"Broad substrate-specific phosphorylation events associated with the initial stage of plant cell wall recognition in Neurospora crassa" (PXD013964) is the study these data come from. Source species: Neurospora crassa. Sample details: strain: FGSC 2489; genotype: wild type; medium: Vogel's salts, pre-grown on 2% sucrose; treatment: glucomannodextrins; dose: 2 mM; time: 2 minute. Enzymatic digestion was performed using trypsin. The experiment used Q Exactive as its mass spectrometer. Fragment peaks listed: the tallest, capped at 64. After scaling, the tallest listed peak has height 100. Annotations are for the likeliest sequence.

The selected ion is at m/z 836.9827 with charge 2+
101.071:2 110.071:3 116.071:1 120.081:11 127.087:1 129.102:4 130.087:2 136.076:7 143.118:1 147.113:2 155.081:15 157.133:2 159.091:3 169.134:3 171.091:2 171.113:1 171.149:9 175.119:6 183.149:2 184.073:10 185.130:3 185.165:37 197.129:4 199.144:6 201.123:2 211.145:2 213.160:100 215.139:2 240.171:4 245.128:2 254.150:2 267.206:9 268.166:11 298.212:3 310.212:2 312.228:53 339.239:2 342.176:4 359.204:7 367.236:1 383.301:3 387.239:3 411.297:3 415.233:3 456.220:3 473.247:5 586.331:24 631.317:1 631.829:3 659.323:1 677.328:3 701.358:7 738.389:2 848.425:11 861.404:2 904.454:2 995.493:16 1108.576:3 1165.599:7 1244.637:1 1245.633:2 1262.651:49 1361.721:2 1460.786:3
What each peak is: 120.08 immonium F | 127.09 internal PG-CO | 143.12 internal GI-CO | 155.08 internal PG | 169.13 internal VP-CO | 171.11 internal GI | 171.15 internal VV-CO | 175.12 y1 | 185.17 a2 | 197.13 internal VP | 199.14 internal VV | 213.16 b2 | 254.15 internal VPG | 268.17 internal PGI | 312.23 b3 | 342.18 y3-NH3 | 359.20 y3 | 367.24 internal VPGI | 383.30 a4 | 411.30 b4 | 415.23 internal PGIF | 456.22 y4-NH3 | 473.25 y4 | 586.33 y5 | 631.83 y11(2+) | 677.33 internal PGIFFD | 701.36 y6 | 848.43 y7 | 995.49 y8 | 1108.58 y9 | 1165.60 y10 | 1244.64 y11-H2O | 1245.63 y11-NH3 | 1262.65 y11 | 1361.72 y12 | 1460.79 y13
Interpretation: VIVVPGIFFDLNPSR
Est. probability: 0.90
Modifications: none; Chemical formula: C80H125N19O20; Bonds covered: 12 of 14; Taxon: Neurospora crassa; Order taken from the database: V1-I2, P13-S14